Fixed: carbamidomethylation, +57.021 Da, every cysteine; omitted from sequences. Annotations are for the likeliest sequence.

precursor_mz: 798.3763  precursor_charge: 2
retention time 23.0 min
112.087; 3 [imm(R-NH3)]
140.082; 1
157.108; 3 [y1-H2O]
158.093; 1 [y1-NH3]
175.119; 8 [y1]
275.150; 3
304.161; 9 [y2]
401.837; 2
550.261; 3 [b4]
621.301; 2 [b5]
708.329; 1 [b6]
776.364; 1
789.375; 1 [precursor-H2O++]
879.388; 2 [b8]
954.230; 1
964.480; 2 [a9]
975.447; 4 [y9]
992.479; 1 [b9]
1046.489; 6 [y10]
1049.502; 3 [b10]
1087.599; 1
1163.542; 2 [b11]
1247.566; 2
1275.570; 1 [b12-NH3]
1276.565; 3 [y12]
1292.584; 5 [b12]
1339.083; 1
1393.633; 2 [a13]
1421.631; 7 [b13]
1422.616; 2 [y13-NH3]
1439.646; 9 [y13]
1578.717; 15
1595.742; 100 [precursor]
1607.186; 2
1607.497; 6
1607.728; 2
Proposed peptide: RYTEASGNLGNEER [0.99]
Precursor mass error: +2.8 ppm
Matched intensity: 83%
Residues whose order the peaks leave open: T3-E4, G7-N8

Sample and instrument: Source organism: Schistosoma mansoni. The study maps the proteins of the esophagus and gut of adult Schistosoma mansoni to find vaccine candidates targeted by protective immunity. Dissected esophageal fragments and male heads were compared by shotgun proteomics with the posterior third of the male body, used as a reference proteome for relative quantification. Sample details: material: esophageal fragment; time: adult, 45 days after mouse infection. The peptides come from proteins digested with trypsin.